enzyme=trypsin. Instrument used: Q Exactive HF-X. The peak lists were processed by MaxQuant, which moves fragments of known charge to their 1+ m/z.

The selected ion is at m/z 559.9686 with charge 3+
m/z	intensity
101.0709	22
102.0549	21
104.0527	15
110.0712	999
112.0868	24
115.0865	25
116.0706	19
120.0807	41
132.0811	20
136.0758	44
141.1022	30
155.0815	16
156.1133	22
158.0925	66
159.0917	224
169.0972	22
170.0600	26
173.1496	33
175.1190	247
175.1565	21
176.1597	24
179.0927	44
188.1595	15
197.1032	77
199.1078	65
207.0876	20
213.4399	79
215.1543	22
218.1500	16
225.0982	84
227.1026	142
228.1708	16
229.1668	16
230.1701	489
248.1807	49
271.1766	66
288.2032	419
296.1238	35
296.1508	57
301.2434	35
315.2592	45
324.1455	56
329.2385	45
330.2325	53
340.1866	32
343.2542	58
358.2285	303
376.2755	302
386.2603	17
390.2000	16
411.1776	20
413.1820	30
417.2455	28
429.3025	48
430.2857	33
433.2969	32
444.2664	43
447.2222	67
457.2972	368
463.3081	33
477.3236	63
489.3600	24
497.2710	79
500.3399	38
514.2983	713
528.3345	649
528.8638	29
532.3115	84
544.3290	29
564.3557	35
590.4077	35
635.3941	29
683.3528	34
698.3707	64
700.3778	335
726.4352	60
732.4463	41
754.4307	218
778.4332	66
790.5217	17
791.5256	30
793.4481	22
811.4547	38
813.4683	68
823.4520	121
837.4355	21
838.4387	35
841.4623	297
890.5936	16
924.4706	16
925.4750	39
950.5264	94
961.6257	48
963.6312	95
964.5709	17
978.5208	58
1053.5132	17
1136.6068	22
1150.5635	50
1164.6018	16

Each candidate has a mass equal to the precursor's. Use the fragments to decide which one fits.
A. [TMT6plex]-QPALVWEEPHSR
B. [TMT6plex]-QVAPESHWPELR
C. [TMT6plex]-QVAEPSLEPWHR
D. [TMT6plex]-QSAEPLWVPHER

B, sequence [TMT6plex]-QVAPESHWPELR. Matches among the b and y ions: 2 for A, 16 for B, 9 for C and 2 for D.

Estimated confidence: 99%
Interpreted peaks:
m/z 110.0712: immonium H
m/z 514.2983: y4
m/z 528.3345: b3
m/z 230.1701: tag ion
m/z 288.2032: y2
m/z 457.2972: b2
m/z 700.3778: y5
m/z 358.2285: b1
m/z 841.4623: b6
m/z 175.1190: y1
m/z 159.0917: immonium W
m/z 754.4307: b5
m/z 227.1026: int PE
m/z 823.4520: b6-H2O
m/z 950.5264: a7
m/z 225.0982: int SH
m/z 497.2710: y4-NH3
m/z 197.1032: int SH-CO
m/z 813.4683: a6
m/z 158.0925: y1-NH3
m/z 271.1766: y2-NH3
m/z 199.1078: int PE-CO
m/z 726.4352: a5
m/z 978.5208: b7
m/z 296.1508: int HW-CO
m/z 324.1455: int HW
m/z 330.2325: a1
m/z 1150.5635: y9
m/z 429.3025: a2
m/z 500.3399: a3
m/z 683.3528: y5-NH3
m/z 340.1866: int PEL
m/z 141.1022: int AP-CO
m/z 413.1820: int WPE
m/z 417.2455: y3
m/z 112.0868: immonium R-NH3
m/z 101.0709: immonium Q
m/z 1136.6068: a8
m/z 169.0972: int AP
m/z 102.0549: immonium E
m/z 837.4355: y6
m/z 207.0876: int SH-H2O
m/z 411.1776: int SHW
m/z 1053.5132: y8
m/z 924.4706: y7
m/z 1164.6018: b8